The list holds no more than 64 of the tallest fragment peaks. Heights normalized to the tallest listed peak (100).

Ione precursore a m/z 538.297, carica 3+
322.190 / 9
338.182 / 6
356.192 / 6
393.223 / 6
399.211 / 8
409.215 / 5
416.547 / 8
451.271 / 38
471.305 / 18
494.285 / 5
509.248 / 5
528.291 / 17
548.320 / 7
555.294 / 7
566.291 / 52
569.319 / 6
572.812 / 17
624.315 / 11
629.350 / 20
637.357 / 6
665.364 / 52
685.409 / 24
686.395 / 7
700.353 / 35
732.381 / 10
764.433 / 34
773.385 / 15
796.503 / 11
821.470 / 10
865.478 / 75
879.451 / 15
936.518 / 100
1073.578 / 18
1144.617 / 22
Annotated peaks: y2 338.182, y3 451.271, y4 566.291, y5 665.364, y6 764.433, y7 865.478, y8 936.518, y9 1073.578, y10 1144.617, y10(2+) 572.812, y11(2+) 629.350, b3 356.192, y9-18(2+) 528.291, internal LAH 322.190, internal LAHA 393.223
Putative peptide: NQLLAHATVVDLYR
ID confidence: probable
PTMs: none
Chemical formula: C72H117N21O21
Calculated mass: 1611.8733 Da
Explained intensity: 69%
Backbone bonds with an ion: 10 of 13
Observed mass: 1611.869 Da
Peptide ends: one end was not made by the enzyme
Stretches of unproven order: N1-L3, Y13-R14

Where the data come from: Sample species: Arabidopsis thaliana. Sample details: strain: Col-0; time: 2.5 weeks growth; medium: soil, 16 hour photoperiod. Protein digestion was performed with trypsin. Note that the instrument was Q Exactive.